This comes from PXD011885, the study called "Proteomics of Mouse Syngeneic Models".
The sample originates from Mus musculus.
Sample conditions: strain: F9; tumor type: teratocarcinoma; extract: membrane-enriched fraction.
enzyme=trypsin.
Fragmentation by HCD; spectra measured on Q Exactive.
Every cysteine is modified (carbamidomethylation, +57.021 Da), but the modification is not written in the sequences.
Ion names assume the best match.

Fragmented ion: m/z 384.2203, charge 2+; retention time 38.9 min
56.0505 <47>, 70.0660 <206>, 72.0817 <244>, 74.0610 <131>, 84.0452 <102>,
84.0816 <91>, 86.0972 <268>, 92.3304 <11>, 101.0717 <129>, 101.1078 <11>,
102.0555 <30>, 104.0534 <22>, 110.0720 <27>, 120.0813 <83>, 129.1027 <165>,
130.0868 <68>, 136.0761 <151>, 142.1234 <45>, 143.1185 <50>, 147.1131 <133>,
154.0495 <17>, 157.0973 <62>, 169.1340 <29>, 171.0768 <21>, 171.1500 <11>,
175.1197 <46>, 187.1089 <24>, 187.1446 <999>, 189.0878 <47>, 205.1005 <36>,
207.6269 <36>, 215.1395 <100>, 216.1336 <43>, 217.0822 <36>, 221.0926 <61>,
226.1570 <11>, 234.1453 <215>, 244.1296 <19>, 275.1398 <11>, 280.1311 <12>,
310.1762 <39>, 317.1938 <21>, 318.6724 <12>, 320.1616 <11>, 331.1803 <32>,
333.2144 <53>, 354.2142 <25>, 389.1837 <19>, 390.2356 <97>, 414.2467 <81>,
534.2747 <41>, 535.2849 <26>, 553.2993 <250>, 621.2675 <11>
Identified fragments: 147.1131 = y1+, 234.1453 = y2+, 333.2144 = y3+, 390.2356 = y4+, 553.2993 = y5+, 215.1395 = b2+, 129.1027 = y1-H2O+, 130.0868 = y1-NH3+, 216.1336 = y2-H2O+, 187.1089 = y4-NH3++, 535.2849 = y5-H2O+, 74.0610 = a1+, 187.1446 = a2+, 157.0973 = internal GV, 221.0926 = internal YG, 244.1296 = internal GVS, 320.1616 = internal YGV, 72.0817 = Imm-V, 84.0816 = Imm-K-NH3, 86.0972 = Imm-L/I, 101.1078 = Imm-K, 136.0761 = Imm-Y
Peptide matches:
1. TIYGVSK (confidence 99%)
Modifications: none
Formula: C35H58N8O11
Error: +4.6 ppm
Matched intensity: 71%
Backbone bonds with an ion: 5 of 6
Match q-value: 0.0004
Protein: L-threonine 3-dehydrogenase, mitochondrial (Tdh, Q8K3F7)
Protein positions: 193-199
Measured neutral mass: 766.426 Da